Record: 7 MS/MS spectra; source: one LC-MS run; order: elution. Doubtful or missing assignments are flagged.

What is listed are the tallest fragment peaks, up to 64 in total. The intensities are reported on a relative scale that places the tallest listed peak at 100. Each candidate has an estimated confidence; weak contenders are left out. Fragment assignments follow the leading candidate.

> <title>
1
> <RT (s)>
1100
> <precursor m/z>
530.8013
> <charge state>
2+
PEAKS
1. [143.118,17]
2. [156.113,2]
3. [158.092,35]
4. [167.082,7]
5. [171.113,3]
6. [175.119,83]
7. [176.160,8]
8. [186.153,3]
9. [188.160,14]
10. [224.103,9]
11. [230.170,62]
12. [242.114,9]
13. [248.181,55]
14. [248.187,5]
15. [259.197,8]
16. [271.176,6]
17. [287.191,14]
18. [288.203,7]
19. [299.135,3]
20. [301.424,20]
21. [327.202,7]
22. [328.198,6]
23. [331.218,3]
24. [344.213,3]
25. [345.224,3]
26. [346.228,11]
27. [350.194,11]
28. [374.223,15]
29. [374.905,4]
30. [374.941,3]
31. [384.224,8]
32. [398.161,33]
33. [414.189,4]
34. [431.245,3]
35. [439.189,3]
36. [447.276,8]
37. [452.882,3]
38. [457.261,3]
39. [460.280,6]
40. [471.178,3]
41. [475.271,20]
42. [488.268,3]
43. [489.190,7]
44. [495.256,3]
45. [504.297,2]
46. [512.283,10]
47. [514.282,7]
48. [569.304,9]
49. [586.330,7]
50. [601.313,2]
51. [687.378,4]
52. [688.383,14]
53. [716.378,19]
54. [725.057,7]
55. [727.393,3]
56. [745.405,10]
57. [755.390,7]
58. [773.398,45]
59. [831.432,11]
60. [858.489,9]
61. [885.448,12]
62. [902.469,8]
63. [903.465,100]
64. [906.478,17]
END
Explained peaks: 158.092 [y1-NH3] | 175.119 [y1] | 230.170 [cleaved tag] | 242.114 [internal GP[+15.9949]A] | 259.197 [a1] | 271.176 [y2-NH3] | 287.191 [b1] | 288.203 [y2] | 299.135 [internal GP[+15.9949]AG] | 328.198 [y3-NH3] | 345.224 [y3] | 346.228 [a2] | 374.223 [b2] | 447.276 [a3] | 457.261 [b3-H2O] | 475.271 [b3] | 512.283 [y5-NH3] | 514.282 [b4-H2O] | 569.304 [y6-NH3] | 586.330 [y6] | 687.378 [y7] | 688.383 [a6] | 716.378 [b6] | 745.405 [a7] | 755.390 [b7-H2O] | 773.398 [b7]
Candidate peptides:
1. [+229.1629]-GSTGP[+15.9949]AGIR	75%
2. another sequence or form	25%

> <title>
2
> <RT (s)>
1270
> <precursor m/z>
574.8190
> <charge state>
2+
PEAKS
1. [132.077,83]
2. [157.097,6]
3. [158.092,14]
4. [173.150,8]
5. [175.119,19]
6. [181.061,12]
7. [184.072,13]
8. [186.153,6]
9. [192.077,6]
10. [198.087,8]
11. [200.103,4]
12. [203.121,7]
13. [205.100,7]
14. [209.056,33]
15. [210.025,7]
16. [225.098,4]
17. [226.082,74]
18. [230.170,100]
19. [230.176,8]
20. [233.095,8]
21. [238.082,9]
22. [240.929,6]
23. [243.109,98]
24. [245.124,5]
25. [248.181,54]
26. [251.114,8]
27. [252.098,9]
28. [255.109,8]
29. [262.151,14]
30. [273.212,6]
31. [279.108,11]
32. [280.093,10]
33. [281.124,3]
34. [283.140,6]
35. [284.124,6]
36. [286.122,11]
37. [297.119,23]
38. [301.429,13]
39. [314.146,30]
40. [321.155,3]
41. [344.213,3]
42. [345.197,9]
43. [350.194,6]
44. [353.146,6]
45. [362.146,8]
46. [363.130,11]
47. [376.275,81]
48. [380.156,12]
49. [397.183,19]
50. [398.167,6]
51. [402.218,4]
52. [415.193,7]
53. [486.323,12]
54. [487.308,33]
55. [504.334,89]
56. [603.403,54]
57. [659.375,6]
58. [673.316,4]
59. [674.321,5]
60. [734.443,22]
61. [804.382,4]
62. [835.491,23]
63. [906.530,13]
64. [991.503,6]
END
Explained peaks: 200.103 [internal QA] | 205.100 [internal TM-CO] | 225.098 [b2-H2O] | 226.082 [b2-NH3] | 230.170 [cleaved tag] | 233.095 [internal TM] | 243.109 [b2] | 297.119 [b3-NH3] | 314.146 [b3] | 376.275 [y1] | 397.183 [b4-H2O] | 398.167 [b4-NH3] | 415.193 [b4] | 486.323 [y2-H2O] | 487.308 [y2-NH3] | 504.334 [y2] | 603.403 [y3] | 734.443 [y4] | 835.491 [y5] | 906.530 [y6]
Candidate peptides:
1. NQATMVQK[+229.1629]	99%
Error: +1.1 ppm
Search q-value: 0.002
Residues the ladder does not order: N1-Q2

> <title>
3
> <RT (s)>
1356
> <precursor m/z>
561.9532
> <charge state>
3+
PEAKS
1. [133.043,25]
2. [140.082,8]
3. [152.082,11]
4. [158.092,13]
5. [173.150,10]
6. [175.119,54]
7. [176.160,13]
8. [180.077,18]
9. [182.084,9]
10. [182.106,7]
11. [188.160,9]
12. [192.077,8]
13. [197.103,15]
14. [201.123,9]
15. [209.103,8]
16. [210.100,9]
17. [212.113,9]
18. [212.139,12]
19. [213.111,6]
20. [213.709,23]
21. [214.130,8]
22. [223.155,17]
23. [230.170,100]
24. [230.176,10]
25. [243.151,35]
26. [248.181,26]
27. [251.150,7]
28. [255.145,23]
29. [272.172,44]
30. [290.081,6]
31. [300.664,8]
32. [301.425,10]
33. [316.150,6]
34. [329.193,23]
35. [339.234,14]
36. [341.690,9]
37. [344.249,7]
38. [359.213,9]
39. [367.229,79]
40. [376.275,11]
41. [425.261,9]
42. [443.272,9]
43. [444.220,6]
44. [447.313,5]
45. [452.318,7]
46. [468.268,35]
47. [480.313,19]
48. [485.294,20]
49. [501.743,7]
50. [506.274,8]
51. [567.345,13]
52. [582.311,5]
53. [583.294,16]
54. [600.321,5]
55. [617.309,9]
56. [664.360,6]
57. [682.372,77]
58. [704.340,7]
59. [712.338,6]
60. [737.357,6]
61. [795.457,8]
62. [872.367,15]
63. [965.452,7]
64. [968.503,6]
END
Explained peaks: 133.043 [imm(C(cam))] | 158.092 [y1-NH3] | 175.119 [y1] | 201.123 [internal IS] | 214.130 [internal GR] | 230.170 [cleaved tag] | 243.151 [y4 2+] | 255.145 [y2-NH3] | 272.172 [y2] | 290.081 [internal C[+57.0215]E] | 300.664 [y5 2+] | 316.150 [internal ISD] | 339.234 [a1] | 341.690 [b4 2+] | 367.229 [b1] | 452.318 [a2] | 468.268 [y4-NH3] | 480.313 [b2] | 485.294 [y4] | 501.743 [y8 2+] | 567.345 [b3] | 583.294 [y5-NH3] | 600.321 [y5] | 664.360 [b4-H2O] | 682.372 [b4] | 712.338 [y6-NH3] | 795.457 [b5] | 872.367 [y7-NH3]
Candidate peptides:
1. [+229.1629]-HISDIC[+57.0215]EN[+0.9840]GRPR	99%
Error: +1.0 ppm
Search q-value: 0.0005
Residues the ladder does not order: C6-E7, G9-R10

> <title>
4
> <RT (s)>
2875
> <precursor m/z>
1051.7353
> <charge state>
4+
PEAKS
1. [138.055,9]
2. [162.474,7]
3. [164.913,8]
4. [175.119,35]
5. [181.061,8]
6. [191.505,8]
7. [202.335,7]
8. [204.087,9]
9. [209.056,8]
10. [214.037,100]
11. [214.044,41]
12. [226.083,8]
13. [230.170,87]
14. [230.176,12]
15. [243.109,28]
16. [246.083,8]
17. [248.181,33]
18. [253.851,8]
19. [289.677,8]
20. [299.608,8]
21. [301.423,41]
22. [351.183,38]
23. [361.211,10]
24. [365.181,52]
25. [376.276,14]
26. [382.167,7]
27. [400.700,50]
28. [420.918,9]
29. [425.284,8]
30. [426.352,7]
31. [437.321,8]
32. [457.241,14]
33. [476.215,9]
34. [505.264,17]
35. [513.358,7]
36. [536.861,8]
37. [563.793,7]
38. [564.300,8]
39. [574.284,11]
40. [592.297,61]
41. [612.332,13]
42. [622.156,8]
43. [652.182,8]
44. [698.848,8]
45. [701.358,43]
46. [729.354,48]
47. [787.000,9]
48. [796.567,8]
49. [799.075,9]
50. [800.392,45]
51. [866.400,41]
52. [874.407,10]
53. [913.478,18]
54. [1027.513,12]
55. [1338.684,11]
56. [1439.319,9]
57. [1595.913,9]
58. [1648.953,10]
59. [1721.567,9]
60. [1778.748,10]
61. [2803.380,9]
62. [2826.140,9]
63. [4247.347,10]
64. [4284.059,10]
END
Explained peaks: 175.119 [y1] | 230.170 [cleaved tag] | 361.211 [b1] | 365.181 [b5 2+] | 400.700 [b6 2+] | 457.241 [b7 2+] | 476.215 [internal PTNY] | 505.264 [b3] | 564.300 [a4] | 574.284 [b4-H2O] | 592.297 [b4] | 612.332 [y8 2+] | 701.358 [a5] | 729.354 [b5] | 800.392 [b6] | 866.400 [y7] | 913.478 [b7] | 1027.513 [b8] | 1338.684 [y9]
Candidate peptides:
1. [+229.1629]-MGSSHAINQNVNQSLC[+57.0215]QEDDYEDDK[+229.1629]PTNYSER at M+1	80%
2. another sequence or form	20%

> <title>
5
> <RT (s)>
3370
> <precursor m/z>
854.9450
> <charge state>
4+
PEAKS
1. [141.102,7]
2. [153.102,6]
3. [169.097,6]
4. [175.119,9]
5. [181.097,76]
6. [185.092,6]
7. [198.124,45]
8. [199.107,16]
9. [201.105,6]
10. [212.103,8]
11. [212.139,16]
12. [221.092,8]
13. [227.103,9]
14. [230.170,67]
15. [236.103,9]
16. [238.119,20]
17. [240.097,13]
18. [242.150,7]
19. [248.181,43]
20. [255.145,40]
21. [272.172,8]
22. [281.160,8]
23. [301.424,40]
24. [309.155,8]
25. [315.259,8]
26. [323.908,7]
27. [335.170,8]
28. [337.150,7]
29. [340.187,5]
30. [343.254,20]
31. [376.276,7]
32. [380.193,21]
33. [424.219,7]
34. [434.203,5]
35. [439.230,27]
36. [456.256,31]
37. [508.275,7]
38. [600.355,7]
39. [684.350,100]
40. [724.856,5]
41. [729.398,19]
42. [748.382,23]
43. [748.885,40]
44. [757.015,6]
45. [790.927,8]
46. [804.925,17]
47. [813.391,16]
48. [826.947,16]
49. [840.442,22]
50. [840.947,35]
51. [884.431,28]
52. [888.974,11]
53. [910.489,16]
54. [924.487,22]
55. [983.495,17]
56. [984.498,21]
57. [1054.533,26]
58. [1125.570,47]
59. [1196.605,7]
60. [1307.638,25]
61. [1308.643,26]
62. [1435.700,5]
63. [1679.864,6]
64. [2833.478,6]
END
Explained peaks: 141.102 [internal AP-CO] | 169.097 [internal AP] | 175.119 [y1] | 181.097 [internal TP-H2O] | 185.092 [internal PS] | 199.107 [internal TP] | 227.103 [internal PE] | 230.170 [cleaved tag] | 242.150 [internal AAV] | 255.145 [y2-NH3] | 272.172 [y2] | 315.259 [a1] | 340.187 [internal PEL] | 343.254 [b1] | 434.203 [y8-NH3 2+] | 439.230 [y4-NH3] | 456.256 [y4] | 508.275 [internal PELAP] | 600.355 [b4] | 684.350 [y6] | 729.398 [b5] | 748.382 [b12 2+] | 748.885 [b12 2+ isotope] | 804.925 [b13 2+] | 813.391 [y7] | 840.442 [b14 2+] | 840.947 [b14 2+ isotope] | 884.431 [y8] | 888.974 [b15 2+] | 924.487 [b16 2+] | 983.495 [y9] | 984.498 [y9 isotope] | 1054.533 [y10] | 1125.570 [y11] | 1196.605 [y12] | 1307.638 [y13-NH3] | 1308.643 [y13-NH3 isotope]
Candidate peptides:
1. [+229.1629]-LGAEEERPGTPELAPAPM[+15.9949]QAAAVAEPMPSPR at M+1	60%
2. [+229.1629]-LGAEEERPGTPELAPAP[+15.9949]MQAAAVAEPMPSPR at M+1	25%
The peaks do not settle the modification site.

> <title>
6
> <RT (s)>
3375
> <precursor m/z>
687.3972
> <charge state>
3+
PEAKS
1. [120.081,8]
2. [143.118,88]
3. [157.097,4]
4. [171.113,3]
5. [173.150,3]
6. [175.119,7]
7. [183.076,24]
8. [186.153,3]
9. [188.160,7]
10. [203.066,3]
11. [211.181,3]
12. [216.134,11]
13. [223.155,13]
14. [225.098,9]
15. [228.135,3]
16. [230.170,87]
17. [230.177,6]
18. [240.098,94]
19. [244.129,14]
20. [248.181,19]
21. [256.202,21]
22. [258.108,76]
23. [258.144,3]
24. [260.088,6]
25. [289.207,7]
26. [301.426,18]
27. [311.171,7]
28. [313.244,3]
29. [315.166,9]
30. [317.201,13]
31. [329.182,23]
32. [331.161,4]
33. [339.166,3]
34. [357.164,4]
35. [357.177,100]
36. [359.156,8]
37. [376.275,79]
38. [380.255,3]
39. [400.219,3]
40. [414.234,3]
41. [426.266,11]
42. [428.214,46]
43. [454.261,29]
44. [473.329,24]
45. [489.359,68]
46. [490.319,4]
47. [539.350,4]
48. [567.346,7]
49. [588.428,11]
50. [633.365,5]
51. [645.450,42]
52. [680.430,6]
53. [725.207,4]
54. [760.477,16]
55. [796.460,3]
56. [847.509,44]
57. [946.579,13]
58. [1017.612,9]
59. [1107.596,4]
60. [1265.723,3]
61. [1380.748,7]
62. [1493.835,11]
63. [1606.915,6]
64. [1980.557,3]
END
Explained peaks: 120.081 [imm(F)] | 230.170 [cleaved tag] | 289.207 [a1] | 317.201 [b1] | 376.275 [y1] | 426.266 [a2] | 454.261 [b2] | 473.329 [y2] | 539.350 [a3] | 567.346 [b3] | 633.365 [y9 2+] | 680.430 [b4] | 1265.723 [y9] | 1380.748 [y10] | 1493.835 [y11] | 1606.915 [y12]
Candidate peptides:
1. [+229.1629]-SHILDSSIFSN[+0.9840]RPK[+229.1629]	30%
2. [+229.1629]-SHILDSSIFSNRPK[+229.1629] at M+1	25%
3. another sequence or form	45%
Deamidation and a 13C precursor both add about 1 Da.

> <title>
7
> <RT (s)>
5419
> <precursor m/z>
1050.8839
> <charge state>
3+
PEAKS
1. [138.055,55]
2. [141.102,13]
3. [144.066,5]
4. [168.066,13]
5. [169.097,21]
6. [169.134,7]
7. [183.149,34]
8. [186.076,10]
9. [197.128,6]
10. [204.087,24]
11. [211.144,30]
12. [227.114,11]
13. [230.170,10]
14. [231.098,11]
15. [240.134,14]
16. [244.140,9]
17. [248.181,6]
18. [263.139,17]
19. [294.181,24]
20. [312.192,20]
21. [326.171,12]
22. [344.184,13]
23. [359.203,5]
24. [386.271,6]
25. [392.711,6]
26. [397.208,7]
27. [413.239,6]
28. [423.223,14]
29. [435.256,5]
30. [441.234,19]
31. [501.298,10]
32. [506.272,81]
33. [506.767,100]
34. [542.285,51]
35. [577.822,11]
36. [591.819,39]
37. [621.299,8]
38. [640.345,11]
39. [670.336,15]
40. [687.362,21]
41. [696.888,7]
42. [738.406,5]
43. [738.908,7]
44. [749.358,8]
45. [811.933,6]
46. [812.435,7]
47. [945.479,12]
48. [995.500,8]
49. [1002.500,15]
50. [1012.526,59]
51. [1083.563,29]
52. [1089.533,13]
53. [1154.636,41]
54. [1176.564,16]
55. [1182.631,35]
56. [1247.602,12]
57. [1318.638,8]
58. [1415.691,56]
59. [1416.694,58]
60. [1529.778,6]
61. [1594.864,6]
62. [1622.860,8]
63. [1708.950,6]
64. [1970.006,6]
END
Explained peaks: 141.102 [internal PA-CO] | 169.097 [internal PA] | 169.134 [internal VP-CO] | 183.149 [internal PI-CO] | 197.128 [internal VP] | 211.144 [internal PI] | 230.170 [cleaved tag] | 231.098 [internal TE] | 240.134 [internal PAA] | 244.140 [internal SR] | 263.139 [y2] | 294.181 [internal PLT-H2O] | 312.192 [internal PLT] | 326.171 [internal PID] | 344.184 [b4 2+] | 386.271 [b1] | 392.711 [b5 2+] | 397.208 [internal GEPI] | 441.234 [internal PLTE] | 501.298 [b2] | 506.272 [y4] | 506.767 [b7 2+] | 542.285 [b8 2+] | 591.819 [b9 2+] | 621.299 [y5] | 640.345 [b10 2+] | 670.336 [b4-NH3] | 687.362 [b4] | 696.888 [b11 2+] | 738.406 [b12-H2O 2+] | 738.908 [b12-H2O 2+ isotope] | 749.358 [y6] | 811.933 [b13 2+] | 812.435 [b13 2+ isotope] | 945.479 [y8] | 995.500 [b7-NH3] | 1002.500 [y9] | 1012.526 [b7] | 1083.563 [b8] | 1089.533 [y10] | 1154.636 [a9] | 1176.564 [y11] | 1182.631 [b9] | 1247.602 [y12] | 1318.638 [y13] | 1415.691 [y14] | 1416.694 [y14 isotope] | 1594.864 [a13] | 1622.860 [b13]
Candidate peptides:
1. [+229.1629]-RDGEPIDAVPLTELPAASSGPVQDSRPF	99%
Error: +3.3 ppm
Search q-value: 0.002
Residues the ladder does not order: G3-E4, I6-D7, T12-E13, P21-V22, S25-R26, P27-F28

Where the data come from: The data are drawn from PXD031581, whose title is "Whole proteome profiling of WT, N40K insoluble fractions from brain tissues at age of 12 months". This sample is of Mus musculus origin. Sample details: run type: fraction series; material: hippocampus; time: 12 months of age; extract: RIPA-insoluble fraction (8 M urea, 2% SDS); tmt mix: wild type and N40K transgenic; fraction: 29. enzyme=trypsin. For these measurements the instrument was Q Exactive HF and fragmentation was done by HCD.